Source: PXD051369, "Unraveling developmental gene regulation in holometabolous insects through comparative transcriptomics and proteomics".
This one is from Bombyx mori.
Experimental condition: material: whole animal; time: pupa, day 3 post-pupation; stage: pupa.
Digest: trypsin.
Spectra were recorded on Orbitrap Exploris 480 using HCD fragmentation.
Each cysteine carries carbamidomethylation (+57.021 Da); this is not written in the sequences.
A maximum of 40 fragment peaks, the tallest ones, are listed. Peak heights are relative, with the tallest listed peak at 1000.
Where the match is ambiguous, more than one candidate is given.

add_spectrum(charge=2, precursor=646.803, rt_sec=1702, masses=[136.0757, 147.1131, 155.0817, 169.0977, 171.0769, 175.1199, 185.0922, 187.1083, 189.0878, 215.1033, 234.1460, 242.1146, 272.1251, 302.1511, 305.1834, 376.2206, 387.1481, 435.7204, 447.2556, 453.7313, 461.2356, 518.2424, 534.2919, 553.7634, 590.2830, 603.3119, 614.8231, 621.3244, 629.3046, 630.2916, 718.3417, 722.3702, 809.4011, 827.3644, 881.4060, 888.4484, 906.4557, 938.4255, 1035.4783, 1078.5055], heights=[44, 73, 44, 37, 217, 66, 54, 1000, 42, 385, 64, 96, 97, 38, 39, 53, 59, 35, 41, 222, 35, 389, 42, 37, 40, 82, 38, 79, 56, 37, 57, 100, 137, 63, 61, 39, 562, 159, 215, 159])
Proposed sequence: DVGDPSTSSAAASK
Confidence: 99%
Modifications: none; Bonds covered: 12 of 13; Source protein: UBA domain-containing protein (A0A8R1WH78); Species: Bombyx mori; Measured neutral mass: 1291.591 Da
Fragment assignments: [(147.1131, "y(1)"), (185.0922, "internal-PS"), (187.1083, "a(2)"), (215.1033, "b(2)"), (234.1460, "y(2)"), (272.1251, "b(3)"), (305.1834, "y(3)"), (376.2206, "y(4)"), (387.1481, "b(4)"), (447.2556, "y(5)"), (453.7313, "y(10)++"), (534.2919, "y(6)"), (603.3119, "y(7)-H2O"), (621.3244, "y(7)"), (722.3702, "y(8)"), (809.4011, "y(9)"), (888.4484, "y(10)-H2O"), (906.4557, "y(10)"), (1078.5055, "y(12)")]
Further peaks fit a co-eluting peptide: STAPGYQEANEK/2 at m/z 647.80, with b(2) 189.0878, y(4) 461.2356, y(5) 590.2830, y(6) 718.3417, y(7) 881.4060, y(8) 938.4255, y(9) 1035.4783